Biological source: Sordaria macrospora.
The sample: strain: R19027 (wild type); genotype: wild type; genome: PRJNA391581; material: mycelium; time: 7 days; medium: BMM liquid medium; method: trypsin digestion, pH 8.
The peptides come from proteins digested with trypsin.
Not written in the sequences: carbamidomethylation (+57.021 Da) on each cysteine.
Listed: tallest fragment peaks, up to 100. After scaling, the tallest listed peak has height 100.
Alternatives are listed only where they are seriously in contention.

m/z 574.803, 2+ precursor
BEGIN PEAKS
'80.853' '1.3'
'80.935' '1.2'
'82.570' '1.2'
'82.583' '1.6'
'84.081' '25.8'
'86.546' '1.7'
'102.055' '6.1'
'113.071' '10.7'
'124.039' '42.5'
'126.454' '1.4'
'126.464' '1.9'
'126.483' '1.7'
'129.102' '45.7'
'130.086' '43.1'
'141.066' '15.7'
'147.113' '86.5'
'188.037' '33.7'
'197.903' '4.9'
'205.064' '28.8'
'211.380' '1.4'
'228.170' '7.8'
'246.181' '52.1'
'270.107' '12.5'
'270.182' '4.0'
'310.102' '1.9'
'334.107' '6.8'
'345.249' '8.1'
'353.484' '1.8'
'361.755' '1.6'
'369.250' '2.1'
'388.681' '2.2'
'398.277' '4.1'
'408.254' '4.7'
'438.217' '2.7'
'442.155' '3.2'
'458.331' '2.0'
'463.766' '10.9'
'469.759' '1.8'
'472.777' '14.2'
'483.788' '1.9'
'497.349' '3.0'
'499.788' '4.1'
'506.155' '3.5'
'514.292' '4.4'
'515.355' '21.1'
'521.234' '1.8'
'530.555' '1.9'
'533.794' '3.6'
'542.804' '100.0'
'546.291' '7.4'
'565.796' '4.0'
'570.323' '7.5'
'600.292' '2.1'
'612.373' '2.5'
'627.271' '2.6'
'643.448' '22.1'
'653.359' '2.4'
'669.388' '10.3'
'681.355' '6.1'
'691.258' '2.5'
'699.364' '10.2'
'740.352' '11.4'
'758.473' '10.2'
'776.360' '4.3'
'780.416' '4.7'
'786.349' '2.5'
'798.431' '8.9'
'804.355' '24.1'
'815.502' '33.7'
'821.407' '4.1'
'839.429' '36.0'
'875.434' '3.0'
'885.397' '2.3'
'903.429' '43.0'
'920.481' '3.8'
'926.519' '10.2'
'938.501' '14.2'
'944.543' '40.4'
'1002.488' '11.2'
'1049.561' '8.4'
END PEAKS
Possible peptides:
- GM[Oxidation]EGDKGLVVK (confidence 0.99)
Chemical formula: C48H85N13O17S | Bonds covered: 10 of 10 | Observed mass: 1147.591 Da
Labelled peaks: 84.081 imm. K-NH3, 102.055 imm. E, 129.102 y1-H2O, 130.086 y1-NH3, 141.066 b2-CH4SO, 147.113 y1, 205.064 b2, 228.170 y2-H2O, 246.181 y2, 270.107 b3-CH4SO, 270.182 internal GLV, 334.107 b3, 345.249 y3, 369.250 internal GLVV, 398.277 internal KGLV, 408.254 y8 2+, 442.155 b5-CH4SO, 458.331 y4, 463.766 y9-H2O 2+, 472.777 y9 2+, 506.155 b5, 514.292 y10-CH4SO 2+, 515.355 y5, 542.804 parent-CH4SO 2+, 546.291 y10 2+, 565.796 parent-H2O 2+, 627.271 b7-CH4SO, 643.448 y6, 740.352 b8-CH4SO, 758.473 y7, 776.360 a8, 786.349 b8-H2O, 804.355 b8, 815.502 y8, 839.429 b9-CH4SO, 875.434 a9, 903.429 b9, 926.519 y9-H2O, 944.543 y9, 1002.488 b10